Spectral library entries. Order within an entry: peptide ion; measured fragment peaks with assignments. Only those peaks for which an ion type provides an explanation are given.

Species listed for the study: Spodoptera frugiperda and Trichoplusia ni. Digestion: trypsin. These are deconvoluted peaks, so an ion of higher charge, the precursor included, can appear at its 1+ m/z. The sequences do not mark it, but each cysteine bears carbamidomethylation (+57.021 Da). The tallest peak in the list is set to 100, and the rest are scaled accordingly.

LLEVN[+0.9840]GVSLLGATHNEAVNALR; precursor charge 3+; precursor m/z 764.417
```
[175.119, 5.8] = y1+
[183.113, 4.7] = internal SL-H2O
[199.181, 48.5] = a2+
[201.124, 12.1] = internal SL
[215.139, 3.2] = internal LE-CO
[227.176, 37.0] = b2+
[229.118, 2.9] = internal EV
[243.134, 8.6] = internal LE
[244.130, 4.5] = internal GVS
[272.124, 4.4] = internal VN[+0.9840]G
[342.201, 2.8] = internal LEV
[356.218, 26.1] = b3+
[359.157, 3.1] = internal N[+0.9840]GVS
[473.285, 4.5] = y4+
[643.386, 7.3] = y6+
[772.436, 6.9] = y7+
[774.426, 3.2] = y15-H2O++
[886.474, 25.5] = y8+
[968.522, 11.1] = y19++
[1023.538, 20.2] = y9+
[1124.585, 34.0] = y10+
[1195.617, 14.7] = y11+
[1235.626, 3.8] = y12-NH3+
[1252.641, 100.0] = y12+
[1365.723, 42.2] = y13+
[1478.808, 17.8] = y14+
[1565.840, 47.2] = y15+
[1664.913, 9.2] = y16+
[1721.933, 22.4] = y17+
[1836.960, 80.2] = y18+
[2047.053, 25.3] = y20-H2O+
[2065.078, 17.8] = y20+
```
Certainty: 98%